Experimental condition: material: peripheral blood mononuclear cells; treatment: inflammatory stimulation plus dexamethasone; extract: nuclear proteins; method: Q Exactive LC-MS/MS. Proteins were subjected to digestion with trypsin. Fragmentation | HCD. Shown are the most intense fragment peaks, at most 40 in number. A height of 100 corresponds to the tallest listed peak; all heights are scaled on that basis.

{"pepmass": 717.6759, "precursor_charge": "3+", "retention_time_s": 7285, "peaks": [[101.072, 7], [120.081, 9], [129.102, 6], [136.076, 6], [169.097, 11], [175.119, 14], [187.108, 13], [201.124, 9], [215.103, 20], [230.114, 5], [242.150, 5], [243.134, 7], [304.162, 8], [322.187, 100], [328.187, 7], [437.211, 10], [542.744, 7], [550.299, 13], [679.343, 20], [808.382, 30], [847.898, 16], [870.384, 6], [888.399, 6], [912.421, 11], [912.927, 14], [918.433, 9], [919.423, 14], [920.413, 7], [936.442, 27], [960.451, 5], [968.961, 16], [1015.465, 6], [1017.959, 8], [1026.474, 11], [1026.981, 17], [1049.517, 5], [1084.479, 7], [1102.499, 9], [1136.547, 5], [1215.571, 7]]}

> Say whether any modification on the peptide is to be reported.
Yes, specifically carbamidomethylation on C7.

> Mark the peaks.
175.119 is y1+; 322.187 is y2+; 437.211 is y3+; 550.299 is y4+; 679.343 is y5+; 808.382 is y6+; 936.442 is y7+; 1049.517 is y8+; 1136.547 is y9+; 847.898 is y13++; 912.421 is y14++; 968.961 is y15++; 1026.474 is y16++; 215.103 is b2+; 328.187 is b3+; 1015.465 is b8+; 1102.499 is b9+; 1215.571 is b10+; 918.433 is y7-H2O+; 919.423 is y7-NH3+; 960.451 is y15-NH3++; 1017.959 is y16-NH3++; 870.384 is b7-NH3+; 1084.479 is b9-H2O+; 542.744 is b9-H2O++; 187.108 is a2+; 201.124 is int. SL; 242.150 is int. LQ; 243.134 is int. LE; 101.072 is immonium Q; 120.081 is immonium F; 912.927 is y14++ iso1; 1026.981 is y16++ iso1

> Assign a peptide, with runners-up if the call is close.
VDLENRC[Carbamidomethyl]QSLQEELDFR (confidence 99%)

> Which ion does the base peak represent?
mz=322.187; ion=y2+; description=the last 2 residues (FR), charge 1+

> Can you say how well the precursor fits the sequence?
Expected m/z 717.6760; deviation -0.2 ppm.

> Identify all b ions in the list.
b2, b3, b8, b9 and b10.

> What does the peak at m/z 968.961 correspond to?
What appears at m/z 968.961 is y15++, namely the last 15 residues (LENRCQSLQEELDFR), charge 2+.